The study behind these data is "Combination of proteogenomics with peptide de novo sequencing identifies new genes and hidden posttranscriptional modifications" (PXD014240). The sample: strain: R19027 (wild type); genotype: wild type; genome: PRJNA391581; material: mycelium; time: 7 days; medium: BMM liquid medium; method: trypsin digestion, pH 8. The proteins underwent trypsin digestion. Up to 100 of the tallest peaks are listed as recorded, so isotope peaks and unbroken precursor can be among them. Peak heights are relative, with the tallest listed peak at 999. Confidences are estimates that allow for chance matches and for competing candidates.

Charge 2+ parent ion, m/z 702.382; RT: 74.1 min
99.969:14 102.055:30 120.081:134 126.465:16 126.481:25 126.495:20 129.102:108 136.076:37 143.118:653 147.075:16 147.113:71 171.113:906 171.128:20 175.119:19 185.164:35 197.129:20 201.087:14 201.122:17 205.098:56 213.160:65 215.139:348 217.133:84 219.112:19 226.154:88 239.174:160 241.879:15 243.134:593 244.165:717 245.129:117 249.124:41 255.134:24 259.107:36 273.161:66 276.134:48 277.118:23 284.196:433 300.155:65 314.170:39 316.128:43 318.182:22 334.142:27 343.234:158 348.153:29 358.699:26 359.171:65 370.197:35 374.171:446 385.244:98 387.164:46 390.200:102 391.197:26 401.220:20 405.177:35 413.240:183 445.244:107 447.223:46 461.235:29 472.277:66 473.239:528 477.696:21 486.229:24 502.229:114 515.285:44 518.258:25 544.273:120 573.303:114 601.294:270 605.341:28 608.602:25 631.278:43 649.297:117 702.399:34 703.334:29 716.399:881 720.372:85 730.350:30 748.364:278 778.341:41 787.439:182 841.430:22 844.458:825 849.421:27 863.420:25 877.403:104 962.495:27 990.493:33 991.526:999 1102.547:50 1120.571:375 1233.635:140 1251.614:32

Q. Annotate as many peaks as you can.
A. y1 +K (147.113), y2 +P (244.165), y3 +V (343.234), y4 +E (472.277), y6 +PF (716.399), y6^2 (358.699), y7 +A (787.439), y8 +G (844.458), y9 +F (991.526), y10 +E (1120.571), b2 +AV (171.113), b3 +L (284.196), b4 +E (413.240), y1-H2O (129.102), y2-H2O (226.154), y10-H2O (1102.547), a2 (143.118), a4 (385.244), int. VL-CO (185.164), int. VP (197.129), int. FG (205.098), int. VL (213.160), int. LE-CO (215.139), int. PF-CO (217.133), int. LE (243.134), int. PF (245.129), int. EF-CO (249.124), int. EF-H2O (259.107), int. FGA (276.134), int. EF (277.118), int. EFG-H2O (316.128), int. EFG (334.142), int. PFE (374.171), int. LEF (390.200), int. EFGA (405.177), int. LEFG (447.223), int. PFEV (473.239), immonium E (102.055), immonium F (120.081)

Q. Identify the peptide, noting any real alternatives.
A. AVLEFGAPFEVPK (confident)

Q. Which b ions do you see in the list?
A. b2, b3 and b4.